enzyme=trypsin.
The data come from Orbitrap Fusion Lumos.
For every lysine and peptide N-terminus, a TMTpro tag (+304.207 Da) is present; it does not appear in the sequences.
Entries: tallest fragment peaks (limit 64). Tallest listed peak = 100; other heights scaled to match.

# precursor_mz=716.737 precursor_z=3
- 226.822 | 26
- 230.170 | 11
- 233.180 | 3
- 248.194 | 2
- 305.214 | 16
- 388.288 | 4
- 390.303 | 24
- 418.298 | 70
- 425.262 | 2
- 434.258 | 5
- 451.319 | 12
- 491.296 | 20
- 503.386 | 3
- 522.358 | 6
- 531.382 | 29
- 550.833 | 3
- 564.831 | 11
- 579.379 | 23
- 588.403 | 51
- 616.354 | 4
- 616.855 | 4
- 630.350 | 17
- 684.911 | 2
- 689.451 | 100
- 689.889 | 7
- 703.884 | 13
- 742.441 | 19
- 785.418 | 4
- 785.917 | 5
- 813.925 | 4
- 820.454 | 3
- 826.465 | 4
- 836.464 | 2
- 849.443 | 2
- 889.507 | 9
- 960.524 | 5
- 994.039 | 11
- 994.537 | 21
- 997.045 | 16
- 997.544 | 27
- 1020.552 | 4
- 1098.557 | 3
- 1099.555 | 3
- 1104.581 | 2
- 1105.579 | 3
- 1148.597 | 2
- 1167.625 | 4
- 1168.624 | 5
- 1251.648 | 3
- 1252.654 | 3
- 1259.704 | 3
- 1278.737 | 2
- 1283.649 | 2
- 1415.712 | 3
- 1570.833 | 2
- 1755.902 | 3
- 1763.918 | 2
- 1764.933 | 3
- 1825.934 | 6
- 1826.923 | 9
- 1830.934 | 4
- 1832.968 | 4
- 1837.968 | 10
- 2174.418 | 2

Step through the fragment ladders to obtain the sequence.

The 3+ precursor ion, m/z 716.737, has neutral mass 2147.189 Da.

The y-ion series, read from the C-terminus, with a start of 19.018 (water plus a proton):
y1 451.319: +432.301 = K(+304.21)
y2 522.358: +71.039 = A
y3 579.379: +57.021 = G
y4 742.441: +163.062 = Y
y5 889.507: +147.066 = F
y6 1020.552: +131.045 = M
y7 1167.625: +147.073 = F
What is left from the last y ion to MH+: 980.57 = a gap, left open

Reading from the N-terminal end, the b series starts at a proton (1.007):
b1 434.258: +433.251 = E with the terminal +304.21
b ion 1259.704: +825.446 = a gap, left open

Joining the ladders at b 434.258 and y 1167.625: 547.32 = a gap that may be D + K(+304.21) (this step gives no order)

These singly charged ions give only part of the sequence: E[gap 547.32]FMFYGAK.

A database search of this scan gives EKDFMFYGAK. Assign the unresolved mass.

547.32 Da is K(+304.21)D, whose residues add up to 547.329.
Whole peptide: calculated 2147.191 Da, measured 2147.189.

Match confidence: confident
Annotation: whole tag 305.214; b1 434.258; y1 451.319; b3²⁺ 491.296; y2 522.358; b4²⁺ 564.831; y3 579.379; b5²⁺ 630.350; b6²⁺ 703.884; y4 742.441; b7²⁺ 785.418; b7²⁺ M+1 785.917; b8²⁺ 813.925; b9²⁺ 849.443; y5 889.507; y6 1020.552; y7 1167.625; y7 M+1 1168.624; b5 1259.704